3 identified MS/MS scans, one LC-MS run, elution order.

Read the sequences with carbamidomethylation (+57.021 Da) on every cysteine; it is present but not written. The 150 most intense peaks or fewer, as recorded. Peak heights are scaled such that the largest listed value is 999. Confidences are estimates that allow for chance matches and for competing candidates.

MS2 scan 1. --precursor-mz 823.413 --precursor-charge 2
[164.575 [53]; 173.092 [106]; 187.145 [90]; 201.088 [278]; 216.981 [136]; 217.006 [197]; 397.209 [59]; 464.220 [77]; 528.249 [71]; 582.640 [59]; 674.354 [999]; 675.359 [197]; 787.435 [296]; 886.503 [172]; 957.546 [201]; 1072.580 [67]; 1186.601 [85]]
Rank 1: AEASTNDAVIPLGEMK
Conf.: 99%
Other possibilities: none
From protein: YtxH domain-containing protein (IGS65_004275, A0AAX1K5R0)
Observed mass: 1644.811 Da
Interpreted peaks: 464.220 y4, 674.354 y6, 787.435 y7, 886.503 y8, 957.546 y9, 1072.580 y10, 1186.601 y11, 201.088 b2, 173.092 a2, 397.209 internal PLGE, 528.249 internal PLGEM, 675.359 y6 isotope

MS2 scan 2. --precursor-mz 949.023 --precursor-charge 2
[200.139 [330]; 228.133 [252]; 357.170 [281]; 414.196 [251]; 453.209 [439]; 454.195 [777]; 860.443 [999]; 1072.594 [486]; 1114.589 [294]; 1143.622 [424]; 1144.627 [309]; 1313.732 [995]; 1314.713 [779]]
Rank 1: QVQDIGLAVIGQSNDLVK
Conf.: 90%
Other possibilities: none
From protein: Pyrimidine-nucleoside phosphorylase (IGS65_002650, A0AAX1K3S3)
Observed mass: 1896.031 Da
Interpreted peaks: 860.443 y8, 1072.594 y10, 1143.622 y11, 1313.732 y13, 228.133 b2, 453.209 b4-18, 454.195 b4-17, 200.139 a2, 414.196 internal QDIG, 1144.627 y11 isotope

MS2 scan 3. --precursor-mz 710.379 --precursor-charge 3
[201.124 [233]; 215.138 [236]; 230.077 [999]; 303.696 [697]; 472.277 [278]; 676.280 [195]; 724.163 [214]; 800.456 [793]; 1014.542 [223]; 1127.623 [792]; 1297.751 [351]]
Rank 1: DNMASLTVAVIDVPLKEASR
Conf.: 90%
Other possibilities: none
From protein: Glucose-1-phosphate adenylyltransferase (glgC, Q8DT53)
Observed mass: 2128.115 Da
Interpreted peaks: 800.456 y7, 1014.542 y9, 1127.623 y10, 1297.751 y12, 230.077 b2, 201.124 internal SL, 215.138 internal LT

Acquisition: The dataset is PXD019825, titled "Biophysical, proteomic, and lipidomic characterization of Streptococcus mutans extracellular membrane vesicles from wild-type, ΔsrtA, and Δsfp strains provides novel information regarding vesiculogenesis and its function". The sample originates from Streptococcus mutans serotype C. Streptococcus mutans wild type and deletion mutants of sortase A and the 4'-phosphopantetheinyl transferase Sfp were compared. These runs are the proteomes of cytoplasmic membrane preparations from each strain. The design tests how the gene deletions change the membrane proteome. Sample details: material: cytoplasmic membrane; medium: Terleckyj defined medium; genotype: sfp deletion. The proteins had been digested by trypsin. The experiment used Q Exactive HF as its mass spectrometer.